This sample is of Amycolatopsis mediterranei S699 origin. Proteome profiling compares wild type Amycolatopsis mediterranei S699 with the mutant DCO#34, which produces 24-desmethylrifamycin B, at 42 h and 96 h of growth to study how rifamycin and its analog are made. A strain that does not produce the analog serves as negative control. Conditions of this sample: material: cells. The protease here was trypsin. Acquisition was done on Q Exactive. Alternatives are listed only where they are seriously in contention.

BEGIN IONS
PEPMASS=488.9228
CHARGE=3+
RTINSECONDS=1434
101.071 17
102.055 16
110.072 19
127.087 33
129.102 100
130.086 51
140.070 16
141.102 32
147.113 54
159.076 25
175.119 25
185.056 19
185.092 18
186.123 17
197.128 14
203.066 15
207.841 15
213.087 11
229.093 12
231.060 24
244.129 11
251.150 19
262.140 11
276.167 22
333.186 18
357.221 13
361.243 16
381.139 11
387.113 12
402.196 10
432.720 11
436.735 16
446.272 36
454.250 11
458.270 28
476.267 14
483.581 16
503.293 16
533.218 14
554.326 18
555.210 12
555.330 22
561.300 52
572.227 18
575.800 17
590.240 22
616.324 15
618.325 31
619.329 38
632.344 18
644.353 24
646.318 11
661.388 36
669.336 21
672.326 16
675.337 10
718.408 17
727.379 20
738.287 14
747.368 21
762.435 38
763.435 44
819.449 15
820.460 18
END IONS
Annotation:
129.102 → y1-H2O
130.086 → y1-NH3
147.113 → y1
244.129 → b2
361.243 → y3
402.196 → TGKD internal
476.267 → y4
572.227 → b5-H2O
590.240 → b5
661.388 → y6
762.435 → y7
Rank 1: KDD(+57.02)SSITGKDTLK
P(correct): 40%
Not ruled out: (+57.02)-KDDSSITGKDTLK, probability 20%; none of these, probability 40%
Measured neutral mass: 1463.747 Da